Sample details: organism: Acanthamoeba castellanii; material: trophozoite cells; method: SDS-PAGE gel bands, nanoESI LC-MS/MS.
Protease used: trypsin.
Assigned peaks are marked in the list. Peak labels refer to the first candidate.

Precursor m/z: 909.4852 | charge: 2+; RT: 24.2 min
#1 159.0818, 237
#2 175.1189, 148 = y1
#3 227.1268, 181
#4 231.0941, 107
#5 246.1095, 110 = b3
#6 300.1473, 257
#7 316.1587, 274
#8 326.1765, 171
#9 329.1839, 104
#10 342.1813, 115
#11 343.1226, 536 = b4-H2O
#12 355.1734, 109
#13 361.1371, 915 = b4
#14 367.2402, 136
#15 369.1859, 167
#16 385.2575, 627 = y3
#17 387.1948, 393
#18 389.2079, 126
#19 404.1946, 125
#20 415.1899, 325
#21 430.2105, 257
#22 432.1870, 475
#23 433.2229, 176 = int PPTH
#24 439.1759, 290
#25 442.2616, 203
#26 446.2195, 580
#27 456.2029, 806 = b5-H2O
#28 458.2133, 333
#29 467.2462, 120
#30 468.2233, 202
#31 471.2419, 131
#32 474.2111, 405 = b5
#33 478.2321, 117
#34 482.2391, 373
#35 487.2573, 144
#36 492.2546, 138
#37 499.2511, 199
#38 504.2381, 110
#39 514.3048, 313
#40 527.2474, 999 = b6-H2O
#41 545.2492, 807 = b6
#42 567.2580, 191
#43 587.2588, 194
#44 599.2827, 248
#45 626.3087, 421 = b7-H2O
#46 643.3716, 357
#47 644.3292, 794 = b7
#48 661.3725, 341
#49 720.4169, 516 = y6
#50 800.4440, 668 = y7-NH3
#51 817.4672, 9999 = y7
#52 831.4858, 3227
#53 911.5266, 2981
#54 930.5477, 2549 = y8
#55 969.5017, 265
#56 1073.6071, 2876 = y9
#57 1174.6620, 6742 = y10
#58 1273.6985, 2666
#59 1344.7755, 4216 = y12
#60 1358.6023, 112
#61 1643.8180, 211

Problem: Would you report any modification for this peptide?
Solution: Yes, the peptide is modified: methylation on E9.

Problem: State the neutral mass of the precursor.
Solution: 1816.956 Da, where the mass equals 2 times (m/z − 1.00728).

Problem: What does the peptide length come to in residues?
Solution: Residues: 17.

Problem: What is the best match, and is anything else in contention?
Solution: SASDIAVTE[Methyl]LPPTHPIR
Posterior probability: 90%

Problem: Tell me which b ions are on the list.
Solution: b3, b4, b5, b6 and b7.

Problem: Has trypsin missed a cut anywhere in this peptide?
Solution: None.

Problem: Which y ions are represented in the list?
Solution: y1, y3, y6, y7, y8, y9, y10 and y12.